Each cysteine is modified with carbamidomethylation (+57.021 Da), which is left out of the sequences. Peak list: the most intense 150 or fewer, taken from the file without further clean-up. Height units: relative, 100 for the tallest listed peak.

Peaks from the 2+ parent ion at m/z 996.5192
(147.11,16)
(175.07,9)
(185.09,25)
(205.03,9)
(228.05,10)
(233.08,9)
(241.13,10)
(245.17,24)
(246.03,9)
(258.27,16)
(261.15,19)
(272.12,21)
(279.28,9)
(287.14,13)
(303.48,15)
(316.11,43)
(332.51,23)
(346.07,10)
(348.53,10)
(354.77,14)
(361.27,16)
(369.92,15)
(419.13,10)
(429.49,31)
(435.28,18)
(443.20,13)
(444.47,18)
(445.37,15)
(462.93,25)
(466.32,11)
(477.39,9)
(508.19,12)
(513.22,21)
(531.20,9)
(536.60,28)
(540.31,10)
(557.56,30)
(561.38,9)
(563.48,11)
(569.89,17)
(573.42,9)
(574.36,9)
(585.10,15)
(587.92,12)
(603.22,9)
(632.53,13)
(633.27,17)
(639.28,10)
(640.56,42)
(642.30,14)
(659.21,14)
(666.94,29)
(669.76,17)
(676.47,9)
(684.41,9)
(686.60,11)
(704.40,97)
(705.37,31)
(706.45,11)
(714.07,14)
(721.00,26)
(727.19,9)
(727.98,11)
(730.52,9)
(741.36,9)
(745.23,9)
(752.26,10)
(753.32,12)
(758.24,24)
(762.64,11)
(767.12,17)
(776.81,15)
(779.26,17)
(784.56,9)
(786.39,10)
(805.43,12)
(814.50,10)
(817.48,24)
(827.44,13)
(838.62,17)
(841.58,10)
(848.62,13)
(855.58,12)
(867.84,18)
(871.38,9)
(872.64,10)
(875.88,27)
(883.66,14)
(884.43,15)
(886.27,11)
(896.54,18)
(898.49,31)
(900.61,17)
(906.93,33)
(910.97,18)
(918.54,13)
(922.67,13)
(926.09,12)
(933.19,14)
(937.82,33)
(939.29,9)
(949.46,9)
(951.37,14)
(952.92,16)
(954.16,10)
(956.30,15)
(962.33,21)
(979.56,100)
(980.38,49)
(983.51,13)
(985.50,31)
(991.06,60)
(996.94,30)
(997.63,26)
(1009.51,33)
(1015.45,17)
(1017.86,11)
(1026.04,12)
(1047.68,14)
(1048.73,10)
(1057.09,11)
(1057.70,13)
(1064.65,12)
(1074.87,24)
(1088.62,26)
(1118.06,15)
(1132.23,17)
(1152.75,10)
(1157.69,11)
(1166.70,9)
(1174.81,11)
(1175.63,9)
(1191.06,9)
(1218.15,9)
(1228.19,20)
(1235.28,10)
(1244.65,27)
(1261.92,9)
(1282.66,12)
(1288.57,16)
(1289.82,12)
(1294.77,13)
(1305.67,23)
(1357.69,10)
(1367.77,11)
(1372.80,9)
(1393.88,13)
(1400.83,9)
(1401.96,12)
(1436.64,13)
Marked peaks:
| m/z | ion |
|---|---|
| 147.11 | y(1) |
| 805.43 | y(8) |
| 918.54 | y(9) |
| 245.17 | b(2) |
| 316.11 | b(3) |
| 633.27 | b(6) |
| 814.50 | b(8)-H2O |
| 1367.77 | b(13)-H2O |
| 435.28 | a(4) |
| 704.40 | y(7) or b(7) |
Top candidate: MLAFLGAQLELTPGAQGM(+15.99)K
Est. probability: 90%
Modifications: oxidation on M18
Monoisotopic mass: 1991.0220 Da
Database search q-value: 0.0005
Measured neutral mass: 1991.024 Da

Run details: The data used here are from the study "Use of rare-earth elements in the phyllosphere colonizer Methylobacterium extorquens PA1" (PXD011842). The biological material was derived from Methylorubrum extorquens PA1. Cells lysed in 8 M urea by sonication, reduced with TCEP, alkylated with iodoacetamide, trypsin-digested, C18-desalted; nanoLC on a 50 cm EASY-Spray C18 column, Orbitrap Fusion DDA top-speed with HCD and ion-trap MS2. The digesting enzyme was trypsin. Acquisition details: instrument Orbitrap Fusion, fragmentation HCD. Fragment tolerance: 0.5 m/z.